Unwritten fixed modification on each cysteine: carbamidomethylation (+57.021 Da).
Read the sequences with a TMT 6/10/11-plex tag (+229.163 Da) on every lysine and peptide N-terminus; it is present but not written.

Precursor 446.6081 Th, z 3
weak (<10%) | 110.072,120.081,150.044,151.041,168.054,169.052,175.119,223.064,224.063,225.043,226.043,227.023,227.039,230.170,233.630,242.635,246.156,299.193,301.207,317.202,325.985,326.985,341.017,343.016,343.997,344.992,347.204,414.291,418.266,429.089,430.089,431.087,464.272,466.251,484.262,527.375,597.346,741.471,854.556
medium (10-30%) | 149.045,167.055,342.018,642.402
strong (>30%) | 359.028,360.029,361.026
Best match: AILDVLHTAR (confident)
PTMs: only the fixed ones | Chemical formula: C57[13C]4H105N16[15N]O16 | Error: -0.4 ppm | Bonds covered: 9 of 9 | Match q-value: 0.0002 | Stretches of unproven order: none
Peak annotations: 642.40 = b4+; 484.26 = y4+; 242.64 = y4++; 110.07 = immonium H; 347.20 = y3+; 741.47 = b5+; 414.29 = b2+; 175.12 = y1+; 597.35 = y5+; 233.63 = y4-H2O++; 230.17 = cleaved tag; 527.38 = b3+; 246.16 = y2+; 854.56 = b6+; 301.21 = b1+; 466.25 = y4-H2O+

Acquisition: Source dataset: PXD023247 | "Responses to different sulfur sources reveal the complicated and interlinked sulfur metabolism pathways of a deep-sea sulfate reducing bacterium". Derived from Oceanidesulfovibrio marinus. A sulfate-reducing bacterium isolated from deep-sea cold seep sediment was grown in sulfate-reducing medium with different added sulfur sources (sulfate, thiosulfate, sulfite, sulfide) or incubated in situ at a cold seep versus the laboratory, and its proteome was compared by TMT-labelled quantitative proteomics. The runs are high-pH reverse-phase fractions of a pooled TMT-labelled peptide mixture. Experimental condition: run type: fraction series; strain: CS1; material: cells. Digestion of the proteins employed trypsin. Fragmentation by HCD; spectra measured on Q Exactive Plus.